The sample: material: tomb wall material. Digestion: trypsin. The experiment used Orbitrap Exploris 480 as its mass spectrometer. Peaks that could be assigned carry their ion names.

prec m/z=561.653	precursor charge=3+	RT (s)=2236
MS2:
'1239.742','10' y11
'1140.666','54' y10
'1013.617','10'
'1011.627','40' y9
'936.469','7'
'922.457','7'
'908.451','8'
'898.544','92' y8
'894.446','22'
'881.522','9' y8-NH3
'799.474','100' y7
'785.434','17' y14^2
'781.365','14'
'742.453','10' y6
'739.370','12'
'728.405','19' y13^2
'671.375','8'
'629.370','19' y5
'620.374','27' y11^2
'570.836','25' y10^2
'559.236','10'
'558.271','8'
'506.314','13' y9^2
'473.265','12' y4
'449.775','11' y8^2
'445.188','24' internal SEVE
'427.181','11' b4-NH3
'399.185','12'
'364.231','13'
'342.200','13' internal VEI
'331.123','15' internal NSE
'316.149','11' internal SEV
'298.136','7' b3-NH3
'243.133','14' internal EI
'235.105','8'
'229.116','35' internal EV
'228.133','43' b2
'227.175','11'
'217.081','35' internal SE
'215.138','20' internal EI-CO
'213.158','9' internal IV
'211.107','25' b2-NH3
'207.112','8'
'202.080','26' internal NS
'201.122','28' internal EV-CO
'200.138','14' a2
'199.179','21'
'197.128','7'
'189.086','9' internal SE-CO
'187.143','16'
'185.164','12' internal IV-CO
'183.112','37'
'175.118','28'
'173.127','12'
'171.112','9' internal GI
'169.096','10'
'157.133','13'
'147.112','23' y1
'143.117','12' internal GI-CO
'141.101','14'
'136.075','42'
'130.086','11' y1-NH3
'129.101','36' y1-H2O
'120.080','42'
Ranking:
1. INSEVEIVGIRPTQK	99%
Modifications: none | Elemental formula: C73H127N21O24 | Share of listed intensity explained: 69% | Bond coverage: 11 of 14 | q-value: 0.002 | Peptide ends: one end was not made by the enzyme | Order taken from the database: S3-E4, P12-Q14